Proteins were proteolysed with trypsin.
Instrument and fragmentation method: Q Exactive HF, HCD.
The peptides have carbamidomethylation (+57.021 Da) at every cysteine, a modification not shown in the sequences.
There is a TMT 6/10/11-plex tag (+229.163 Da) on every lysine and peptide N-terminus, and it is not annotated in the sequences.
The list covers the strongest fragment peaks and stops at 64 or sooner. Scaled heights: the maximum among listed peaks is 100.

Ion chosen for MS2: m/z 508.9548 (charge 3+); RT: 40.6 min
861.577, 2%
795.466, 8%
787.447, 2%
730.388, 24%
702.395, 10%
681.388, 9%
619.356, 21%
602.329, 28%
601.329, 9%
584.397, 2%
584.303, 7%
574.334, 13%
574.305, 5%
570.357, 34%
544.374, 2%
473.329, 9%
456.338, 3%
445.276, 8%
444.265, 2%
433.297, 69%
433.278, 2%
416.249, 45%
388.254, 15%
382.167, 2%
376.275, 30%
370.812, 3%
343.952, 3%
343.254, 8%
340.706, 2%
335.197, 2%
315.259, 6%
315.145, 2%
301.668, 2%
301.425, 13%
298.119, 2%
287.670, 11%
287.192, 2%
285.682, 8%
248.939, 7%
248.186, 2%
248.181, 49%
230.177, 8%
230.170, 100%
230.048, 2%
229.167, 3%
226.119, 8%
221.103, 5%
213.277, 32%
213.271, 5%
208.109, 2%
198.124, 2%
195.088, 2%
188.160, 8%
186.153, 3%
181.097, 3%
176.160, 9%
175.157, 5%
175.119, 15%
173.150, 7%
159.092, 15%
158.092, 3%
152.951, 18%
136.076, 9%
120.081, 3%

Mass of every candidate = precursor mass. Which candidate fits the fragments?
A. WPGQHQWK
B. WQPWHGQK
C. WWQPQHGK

Candidate C, WWQPQHGK.

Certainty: 0.99
Peak annotations:
m/z 159.09: immonium W
m/z 195.09: internal-HG
m/z 198.12: internal-QP-CO
m/z 226.12: internal-QP
m/z 230.17: whole tag
m/z 285.68: y3++
m/z 315.15: internal-WQ
m/z 376.28: y1
m/z 388.25: a1
m/z 416.25: b1
m/z 433.30: y2
m/z 570.36: y3
m/z 574.33: a2
m/z 602.33: b2
m/z 681.39: y4-NH3
m/z 702.40: a3
m/z 730.39: b3
m/z 795.47: y5